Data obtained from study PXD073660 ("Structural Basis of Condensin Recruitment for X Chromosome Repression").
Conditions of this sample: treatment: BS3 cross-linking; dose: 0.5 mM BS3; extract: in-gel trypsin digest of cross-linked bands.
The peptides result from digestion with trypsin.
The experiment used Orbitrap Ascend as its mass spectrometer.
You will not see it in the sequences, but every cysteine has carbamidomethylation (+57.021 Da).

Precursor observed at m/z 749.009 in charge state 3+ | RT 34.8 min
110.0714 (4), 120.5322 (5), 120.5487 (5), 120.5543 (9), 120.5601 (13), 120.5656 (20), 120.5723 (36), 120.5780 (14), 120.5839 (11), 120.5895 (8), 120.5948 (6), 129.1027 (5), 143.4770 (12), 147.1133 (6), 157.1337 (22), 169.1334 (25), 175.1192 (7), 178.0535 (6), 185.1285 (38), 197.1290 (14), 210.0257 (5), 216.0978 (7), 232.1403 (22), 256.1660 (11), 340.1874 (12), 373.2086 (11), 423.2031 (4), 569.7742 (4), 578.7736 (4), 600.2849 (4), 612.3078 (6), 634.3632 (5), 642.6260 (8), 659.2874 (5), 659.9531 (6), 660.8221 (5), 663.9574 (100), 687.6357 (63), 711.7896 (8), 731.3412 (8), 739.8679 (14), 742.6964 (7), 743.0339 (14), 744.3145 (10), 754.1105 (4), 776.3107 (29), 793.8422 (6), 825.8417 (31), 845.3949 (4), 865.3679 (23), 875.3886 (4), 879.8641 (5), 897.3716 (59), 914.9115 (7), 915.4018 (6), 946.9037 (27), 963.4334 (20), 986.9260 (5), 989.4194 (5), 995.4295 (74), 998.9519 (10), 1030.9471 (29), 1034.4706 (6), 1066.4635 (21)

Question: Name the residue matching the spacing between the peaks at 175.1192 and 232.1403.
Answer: The gap is 57.0211, which matches glycine (G), residue mass 57.0215.

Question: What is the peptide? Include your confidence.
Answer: LAAPVE[Methyl]VEEM[Oxidation]EGDNNRNDGR (90%)

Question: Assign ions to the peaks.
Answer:
ion	m/z
y17+++	663.96
y17++	995.43
y18+++	687.64
y15++	897.37
b2	185.13
y14++	825.84
y18++	1030.95
y13++	776.31
y16++	946.90
int(PV-CO)	169.13
y15-CH4SO++	865.37
y2	232.14
a2	157.13
y19++	1066.46
y17-CH4SO++	963.43
int(PV)	197.13
int(PVE[Methyl])	340.19
b3	256.17
y18-CH4SO++	998.95
y12++	711.79
y1	175.12
y16-CH4SO++	914.91
y14-CH4SO++	793.84
y19-CH4SO++	1034.47
y17-NH3++	986.93
y7++	423.20
y7	845.39
y5-NH3	600.28